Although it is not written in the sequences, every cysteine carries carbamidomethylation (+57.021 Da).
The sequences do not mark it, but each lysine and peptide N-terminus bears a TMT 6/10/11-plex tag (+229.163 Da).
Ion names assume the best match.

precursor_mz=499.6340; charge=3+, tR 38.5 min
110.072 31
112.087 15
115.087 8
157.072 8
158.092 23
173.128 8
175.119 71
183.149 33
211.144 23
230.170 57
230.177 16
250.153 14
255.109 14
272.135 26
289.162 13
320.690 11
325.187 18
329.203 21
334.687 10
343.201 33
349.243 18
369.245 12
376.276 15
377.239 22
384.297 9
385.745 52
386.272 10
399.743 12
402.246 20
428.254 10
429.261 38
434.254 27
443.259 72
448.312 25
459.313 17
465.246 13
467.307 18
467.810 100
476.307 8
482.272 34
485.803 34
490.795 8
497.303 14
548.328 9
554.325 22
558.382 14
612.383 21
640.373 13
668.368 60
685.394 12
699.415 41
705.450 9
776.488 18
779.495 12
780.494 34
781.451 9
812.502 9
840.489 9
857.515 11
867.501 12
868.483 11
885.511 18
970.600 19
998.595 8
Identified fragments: 112.087 -> imm. R-NH3, 158.092 -> y1-NH3, 175.119 -> y1, 183.149 -> int LP-CO, 211.144 -> int LP, 230.170 -> cleaved tag, 250.153 -> y4(2+), 272.135 -> y2-NH3, 289.162 -> y2, 325.187 -> int PLN, 334.687 -> b4-NH3(2+), 343.201 -> b4(2+), 386.272 -> b1, 399.743 -> b5(2+), 402.246 -> y3, 428.254 -> int NLSL, 434.254 -> b6-H2O(2+), 443.259 -> b6(2+), 482.272 -> y4-NH3, 490.795 -> b7-H2O(2+), 497.303 -> b2-NH3, 548.328 -> b8(2+), 554.325 -> b3-NH3, 612.383 -> y5, 668.368 -> b4-NH3, 685.394 -> b4, 699.415 -> y6, 781.451 -> b5-NH3, 812.502 -> y7, 857.515 -> a6, 867.501 -> b6-H2O, 868.483 -> b6-NH3, 885.511 -> b6, 970.600 -> a7, 998.595 -> b7
Possible peptides:
1) RQGNLSLPLNR, probability 0.99
Elemental formula: C61[13C]4H114N21[15N]O18
Calculated monoisotopic mass: 1495.8786 Da
Precursor mass error: +1.0 ppm
Intensity explained: 57%
Backbone bonds with an ion: 8 of 10
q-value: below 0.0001
From protein: NAD kinase 2, mitochondrial (NADK2, Q4G0N4)
Order not shown by the fragments: Q2-N4

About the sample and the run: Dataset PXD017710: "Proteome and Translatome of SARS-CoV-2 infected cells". Taxon: Homo sapiens. Experimental condition: run type: fraction series; material: cells; fraction: 7. Digestion of the proteins employed trypsin. MS instrument: Q Exactive HF | fragmentation: HCD.